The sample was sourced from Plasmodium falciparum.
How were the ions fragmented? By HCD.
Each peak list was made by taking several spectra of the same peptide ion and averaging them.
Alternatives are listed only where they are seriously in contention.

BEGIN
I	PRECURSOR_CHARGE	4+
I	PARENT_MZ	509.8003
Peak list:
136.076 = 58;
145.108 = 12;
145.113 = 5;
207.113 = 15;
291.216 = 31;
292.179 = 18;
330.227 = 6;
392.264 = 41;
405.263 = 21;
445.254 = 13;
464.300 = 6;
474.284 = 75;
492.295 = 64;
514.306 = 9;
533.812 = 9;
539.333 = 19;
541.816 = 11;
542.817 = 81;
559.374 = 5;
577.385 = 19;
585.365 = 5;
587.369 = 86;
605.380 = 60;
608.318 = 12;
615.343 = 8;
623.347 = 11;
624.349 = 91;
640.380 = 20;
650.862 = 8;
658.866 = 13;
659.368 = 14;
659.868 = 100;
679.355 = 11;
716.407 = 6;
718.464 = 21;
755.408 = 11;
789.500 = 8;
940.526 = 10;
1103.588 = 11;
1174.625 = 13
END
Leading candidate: [+144.1021]-FLSLIAYGK[+144.1021]DTFTK[+144.1021]
ID confidence: 99%
Could also be: none
Elemental formula: C89[13C]9H154N19[15N]3O24
Explained intensity: 88%
Protein: Aquaglyceroporin (AQP, Q8II36)
Location: 202-215
Order taken from the database: none
Labelled peaks: 659.87 y9++, 624.35 y8++, 587.37 b4-H2O, 542.82 y7++, 474.28 b3-H2O, 492.30 b3, 605.38 b4, 136.08 imm. Y, 392.26 y2, 291.22 y1, 718.46 b5, 405.26 b2, 640.38 y4, 577.39 a4, 539.33 y3, 292.18 b1, 445.25 int(GK[+144.1021]D), 145.11 intact tag, 608.32 int(YGK[+144.1021]D), 755.41 y5, 514.31 y6++, 533.81 y7-H2O++, 615.34 y8-H2O++, 789.50 b6, 650.86 y9-H2O++, 716.41 y10++, 464.30 a3, 330.23 int(GK[+144.1021])